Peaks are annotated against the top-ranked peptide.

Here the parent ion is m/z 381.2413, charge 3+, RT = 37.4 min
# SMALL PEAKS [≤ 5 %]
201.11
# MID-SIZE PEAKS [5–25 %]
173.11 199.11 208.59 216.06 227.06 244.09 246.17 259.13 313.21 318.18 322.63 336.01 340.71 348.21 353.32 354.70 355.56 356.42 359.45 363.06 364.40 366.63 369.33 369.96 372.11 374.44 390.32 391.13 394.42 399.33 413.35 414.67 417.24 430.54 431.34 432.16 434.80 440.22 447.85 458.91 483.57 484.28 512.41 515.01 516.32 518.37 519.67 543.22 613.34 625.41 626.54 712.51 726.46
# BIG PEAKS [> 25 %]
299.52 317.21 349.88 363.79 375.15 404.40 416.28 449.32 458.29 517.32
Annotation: 199.11 = a2, 246.17 = y2, 259.13 = y5^2, 313.21 = b5^2, 317.21 = y3, 363.79 = b6^2, 375.15 = prec-18^3, 404.40 = b7-18^2, 413.35 = b7^2, 416.28 = y4, 417.24 = y4+i, 458.29 = y8^2, 484.28 = b9^2, 512.41 = b4, 515.01 = y9^2, 517.32 = y5, 518.37 = y5+i, 613.34 = y6-17, 625.41 = b5, 626.54 = b5+i, 726.46 = b6
Candidates, best first:
#1 LIREITVAAR (prob. 99%)
PTMs: none
Molecular formula: C50H92N16O14
Calculated mass: 1140.6979 Da
Precursor error: +3.7 ppm
Explained intensity: 49%
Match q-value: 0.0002
Protein: Probable transcriptional regulatory protein BAE27_07130 (BAE27_07130, A0A1E7YMS2)
Position in protein: 28-37
Species: Acidithiobacillus caldus
Measured neutral mass: 1140.702 Da

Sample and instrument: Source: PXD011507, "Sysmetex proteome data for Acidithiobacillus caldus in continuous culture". Sample origin: Acidithiobacillus caldus. Recorded for this sample: strain: DSM 8584; genome: GCF_000175575.2; setting: axenic continuous culture, 38 °C; medium: Mackintosh basal salt medium with 5 mM potassium tetrathionate, pH 2.0. Proteins were digested with trypsin. Mass spectrometer LTQ Orbitrap Elite, fragmentation CID. Low-resolution MS/MS; allow 0.5 m/z on fragment masses.